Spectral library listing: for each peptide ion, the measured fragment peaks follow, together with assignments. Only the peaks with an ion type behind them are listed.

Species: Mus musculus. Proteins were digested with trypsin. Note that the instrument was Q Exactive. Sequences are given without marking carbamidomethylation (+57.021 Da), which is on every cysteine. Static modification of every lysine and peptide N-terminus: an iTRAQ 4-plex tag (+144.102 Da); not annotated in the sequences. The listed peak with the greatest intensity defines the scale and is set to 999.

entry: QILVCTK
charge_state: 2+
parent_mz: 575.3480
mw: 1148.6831
133.043:176 imm. C(cam)
145.108:999 intact tag
245.172:107 a1
273.168:471 b1
291.215:535 y1
386.252:235 b2
392.262:319 y2
499.336:273 b3
552.294:544 y3
566.836:163 precursor-NH3++
651.363:406 y4
764.446:363 y5
877.531:200 y6
//
How sure: 0.99

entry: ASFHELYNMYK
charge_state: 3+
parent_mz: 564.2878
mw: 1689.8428
102.055:87 imm. E
110.071:469 imm. H
120.081:57 imm. F
136.076:268 imm. Y
145.109:123 intact tag
278.113:94 int(YN)
291.215:486 y1
294.156:753 b4++
303.179:67 b2
358.678:999 b5++
415.220:258 b6++
422.252:187 a3
432.236:86 b3-H2O
450.247:526 b3
454.278:468 y2
559.311:205 a4
585.320:202 y3
587.306:287 b4
682.335:66 y4-NH3
699.362:237 y4
716.349:187 b5
829.435:45 b6
845.399:44 y5-NH3
862.426:175 y5
975.509:49 y6
//
How sure: 0.99

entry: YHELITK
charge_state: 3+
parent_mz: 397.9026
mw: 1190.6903
102.055:258 imm. E
110.071:961 imm. H
136.076:225 imm. Y
145.108:415 intact tag
223.119:151 b2++
287.641:134 b3++
291.215:999 y1
308.173:145 b1
392.262:768 y2
445.232:277 b2
505.347:148 y3
574.274:213 b3
//
How sure: 0.99